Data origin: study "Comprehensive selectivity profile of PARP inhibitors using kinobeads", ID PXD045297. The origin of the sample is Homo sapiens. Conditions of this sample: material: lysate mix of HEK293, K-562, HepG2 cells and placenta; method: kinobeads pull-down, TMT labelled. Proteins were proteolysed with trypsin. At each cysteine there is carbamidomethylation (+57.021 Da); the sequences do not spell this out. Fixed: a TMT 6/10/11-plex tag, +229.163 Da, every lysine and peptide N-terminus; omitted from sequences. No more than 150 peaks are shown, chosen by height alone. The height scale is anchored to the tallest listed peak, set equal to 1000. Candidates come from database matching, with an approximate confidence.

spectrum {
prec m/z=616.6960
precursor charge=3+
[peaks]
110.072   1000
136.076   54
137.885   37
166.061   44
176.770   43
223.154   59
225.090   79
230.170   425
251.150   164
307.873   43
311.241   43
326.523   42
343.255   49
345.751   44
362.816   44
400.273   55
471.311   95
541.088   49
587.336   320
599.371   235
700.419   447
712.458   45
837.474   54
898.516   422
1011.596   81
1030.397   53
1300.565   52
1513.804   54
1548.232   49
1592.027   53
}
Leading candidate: LGAQLADLHLD[-18.0106]NK, probability 90%
Modifications: dehydration on D11; Precursor error: -0.5 ppm; Intensity explained: 82%; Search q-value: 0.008; Source protein: Ketosamine-3-kinase (FN3KRP, Q9HA64); Residues: 103-115; Organism: Homo sapiens; Observed mass: 1847.066 Da
Annotation: 110.072 = imm. H, 223.154 = int LH-CO, 230.170 = whole tag, 251.150 = int LH, 343.255 = b1, 400.273 = b2, 471.311 = b3, 587.336 = y3, 599.371 = b4, 700.419 = y4, 712.458 = b5, 837.474 = y5, 898.516 = b7, 1011.596 = b8